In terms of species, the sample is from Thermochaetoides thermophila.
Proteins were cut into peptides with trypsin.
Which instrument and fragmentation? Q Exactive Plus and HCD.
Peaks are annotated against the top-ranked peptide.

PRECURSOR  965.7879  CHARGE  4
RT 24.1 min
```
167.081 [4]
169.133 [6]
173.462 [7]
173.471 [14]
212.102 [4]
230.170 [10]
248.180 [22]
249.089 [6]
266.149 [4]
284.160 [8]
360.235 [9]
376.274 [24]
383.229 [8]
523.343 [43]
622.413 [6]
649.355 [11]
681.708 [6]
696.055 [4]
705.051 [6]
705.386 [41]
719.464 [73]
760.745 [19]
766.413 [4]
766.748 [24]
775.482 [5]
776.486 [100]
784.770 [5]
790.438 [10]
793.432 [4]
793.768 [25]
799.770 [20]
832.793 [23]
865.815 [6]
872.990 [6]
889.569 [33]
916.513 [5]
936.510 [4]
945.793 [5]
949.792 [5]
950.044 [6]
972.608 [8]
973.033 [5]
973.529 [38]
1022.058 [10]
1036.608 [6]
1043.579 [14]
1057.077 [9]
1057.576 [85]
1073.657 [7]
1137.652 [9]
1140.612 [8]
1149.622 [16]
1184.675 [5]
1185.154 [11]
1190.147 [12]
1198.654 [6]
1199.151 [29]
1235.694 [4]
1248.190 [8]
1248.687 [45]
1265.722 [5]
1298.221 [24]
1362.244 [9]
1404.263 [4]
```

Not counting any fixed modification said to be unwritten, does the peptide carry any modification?
Yes. The peptide carries the following: a TMT 6/10/11-plex tag on the N-terminus, a TMT 6/10/11-plex tag on K2, oxidation on M23 and a TMT 6/10/11-plex tag on K29.

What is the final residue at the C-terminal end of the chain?
Lysine, K.

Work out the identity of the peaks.
776.486 y5+; 1057.576 b15++; 719.464 y4+; 1248.687 b19++; 523.343 y2+; 705.386 b15+++; 973.529 b13++; 889.569 y6+; 1199.151 b18++; 376.274 y1+; 766.748 b17+++; 1298.221 b20++; 832.793 b19+++; 799.770 b18+++; 1149.622 b17++; 1190.147 b18-H2O++; 649.355 b13+++; 230.170 intact tag; 1022.058 b14++; 1137.652 y8+; 360.235 y4++; 1362.244 b21++; 1140.612 b17-H2O++; 383.229 int(PSVV); 972.608 y7-CH4SO+; 284.160 int(PSV); 1073.657 y8-CH4SO+; 865.815 b20+++; 1036.608 y7+; 622.413 y3+; 950.044 p-CH4SO++++ iso1; 681.708 b14+++; 872.990 b11++; 1265.722 y9+; 949.792 p-CH4SO++++; 916.513 b12++; 266.149 int(PAP); 212.102 int(NP); 1404.263 b22-NH3++

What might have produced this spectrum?
(tmt)-TK(tmt)QLHEESSFVSNPAPSVVVQTM(ox)LGPVFK(tmt) (firm)

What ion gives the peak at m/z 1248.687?
The peak at m/z 1248.687 comes from b19++, that is, the first 19 residues (TKQLHEESSFVSNPAPSVV), charge 2+.

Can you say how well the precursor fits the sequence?
+1.6 ppm, based on a calculated m/z of 965.7863.

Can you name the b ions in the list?
b11, b12, b13, b14, b15, b17, b18, b19, b20 and b21.